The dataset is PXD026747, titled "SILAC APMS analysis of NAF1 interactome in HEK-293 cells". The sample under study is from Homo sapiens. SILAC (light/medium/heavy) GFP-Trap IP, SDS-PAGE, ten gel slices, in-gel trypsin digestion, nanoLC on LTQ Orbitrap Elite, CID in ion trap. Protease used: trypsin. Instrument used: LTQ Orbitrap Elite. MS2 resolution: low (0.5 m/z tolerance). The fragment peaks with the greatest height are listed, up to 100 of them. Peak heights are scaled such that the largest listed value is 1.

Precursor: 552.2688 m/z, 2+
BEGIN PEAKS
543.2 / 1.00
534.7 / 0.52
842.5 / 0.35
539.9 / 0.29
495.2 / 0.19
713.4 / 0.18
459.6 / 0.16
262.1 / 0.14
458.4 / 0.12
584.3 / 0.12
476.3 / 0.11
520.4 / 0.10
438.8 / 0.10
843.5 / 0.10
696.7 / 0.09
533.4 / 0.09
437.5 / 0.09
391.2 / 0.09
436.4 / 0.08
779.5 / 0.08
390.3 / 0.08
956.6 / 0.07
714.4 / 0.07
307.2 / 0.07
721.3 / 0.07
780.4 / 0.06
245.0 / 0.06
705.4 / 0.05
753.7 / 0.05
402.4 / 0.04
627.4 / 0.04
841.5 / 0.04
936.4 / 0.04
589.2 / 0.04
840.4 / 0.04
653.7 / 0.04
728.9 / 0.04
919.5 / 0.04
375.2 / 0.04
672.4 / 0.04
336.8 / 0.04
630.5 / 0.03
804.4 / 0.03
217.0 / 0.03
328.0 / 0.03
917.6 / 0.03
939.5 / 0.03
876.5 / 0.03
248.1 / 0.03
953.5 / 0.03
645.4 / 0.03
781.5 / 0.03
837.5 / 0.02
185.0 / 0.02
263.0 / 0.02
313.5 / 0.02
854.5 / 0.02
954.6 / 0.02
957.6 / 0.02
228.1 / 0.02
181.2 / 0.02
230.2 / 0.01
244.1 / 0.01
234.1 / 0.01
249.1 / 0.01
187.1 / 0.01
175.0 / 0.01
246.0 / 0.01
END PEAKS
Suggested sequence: FNEENYGVK(+4) - near certain, 99%
Formula: C49H66[2H]4N12O17; Calculated monoisotopic mass: 1102.5233 Da; Precursor mass error: -0.2 ppm; Explained intensity: 42%; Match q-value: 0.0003; Neutral mass: 1102.523 Da; Order not fixed by the main ion series: N5-Y6, G7-V8
Annotation: 234.1 a(2), 244.1 b(2)-H2O, 245.0 b(2)-NH3, 262.1 b(2), 307.2 y(3), 391.2 b(3), 543.2 parent-H2O(2+), 584.3 y(5), 713.4 y(6), 714.4 y(6)+i, 842.5 y(7), 843.5 y(7)+i, 936.4 b(8)-NH3, 939.5 y(8)-NH3, 953.5 b(8), 954.6 b(8)+i, 956.6 y(8), 957.6 y(8)+i